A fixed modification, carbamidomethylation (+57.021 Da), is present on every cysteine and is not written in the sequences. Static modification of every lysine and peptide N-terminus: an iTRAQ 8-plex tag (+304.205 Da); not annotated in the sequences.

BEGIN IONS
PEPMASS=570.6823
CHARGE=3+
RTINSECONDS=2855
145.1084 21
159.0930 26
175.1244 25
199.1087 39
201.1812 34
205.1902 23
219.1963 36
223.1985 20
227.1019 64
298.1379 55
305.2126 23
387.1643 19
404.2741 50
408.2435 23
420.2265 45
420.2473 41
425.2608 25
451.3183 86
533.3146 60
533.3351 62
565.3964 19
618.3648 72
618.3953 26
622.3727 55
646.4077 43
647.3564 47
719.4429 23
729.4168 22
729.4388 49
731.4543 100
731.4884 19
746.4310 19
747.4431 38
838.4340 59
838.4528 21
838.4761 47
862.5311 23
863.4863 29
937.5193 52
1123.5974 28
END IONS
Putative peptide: DVVIMLLGNK
Probability correct: 80%
Other possibilities: DVVLMLLGNK, probability 15%
Observed mass: 1709.025 Da
Peak identities for the first candidate: 451.3183 [y1] | 622.3727 [y3] | 420.2473 [b1] | 618.3648 [b3] | 731.4543 [b4] | 305.2126 [whole tag]

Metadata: Taxonomy: Felis catus. Sample conditions: time: 7 days post-infection. Digestion enzyme: trypsin. MS/MS acquired on TripleTOF 5600.